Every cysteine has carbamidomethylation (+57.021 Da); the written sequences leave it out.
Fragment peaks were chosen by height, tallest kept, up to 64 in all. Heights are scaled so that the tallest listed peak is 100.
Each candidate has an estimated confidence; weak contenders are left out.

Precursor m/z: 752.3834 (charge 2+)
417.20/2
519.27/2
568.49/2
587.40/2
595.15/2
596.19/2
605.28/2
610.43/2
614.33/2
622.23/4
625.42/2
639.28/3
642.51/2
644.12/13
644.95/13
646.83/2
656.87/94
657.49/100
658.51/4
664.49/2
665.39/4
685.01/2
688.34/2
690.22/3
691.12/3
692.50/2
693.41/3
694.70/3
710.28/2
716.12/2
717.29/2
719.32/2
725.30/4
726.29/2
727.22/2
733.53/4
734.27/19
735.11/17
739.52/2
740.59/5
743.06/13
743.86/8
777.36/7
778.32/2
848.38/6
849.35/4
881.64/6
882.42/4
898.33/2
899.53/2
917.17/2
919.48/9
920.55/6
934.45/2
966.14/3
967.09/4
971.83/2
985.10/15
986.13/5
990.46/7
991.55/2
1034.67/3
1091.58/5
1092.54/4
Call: LNNATAAASCLELR
Chance of being right: 0.90
Formula: C61H106N20O22S | Monoisotopic mass: 1502.7511 Da | Precursor mass error: +0.7 ppm | Explained intensity: 15% | Bonds covered: 6 of 13 | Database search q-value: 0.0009 | Organism: Chlamydomonas reinhardtii | Neutral mass: 1502.752 Da | Residues whose order the peaks leave open: L1-A4, S9-L11, E12-R14
Assigned peaks:
  417.20 y3
  777.36 y6
  848.38 y7
  919.48 y8
  990.46 y9
  1091.58 y10
  639.28 b7-NH3
  743.06 p-H2O(2+)
  778.32 y6 13C
  849.35 y7 13C
  920.55 y8 13C
  991.55 y9 13C
  1092.54 y10 13C

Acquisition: Taxonomy: Chlamydomonas reinhardtii. Sample details: run type: fraction series; strain: UTEX 2337 (cell wall-less); material: whole cells; extract: nuclear extract (CelLytic PN kit); method: size exclusion fractionation (BioSep-SEC-s4000), Orbitrap Fusion; fraction: 14. The protease used was trypsin. Fragment tolerance: 0.5 m/z.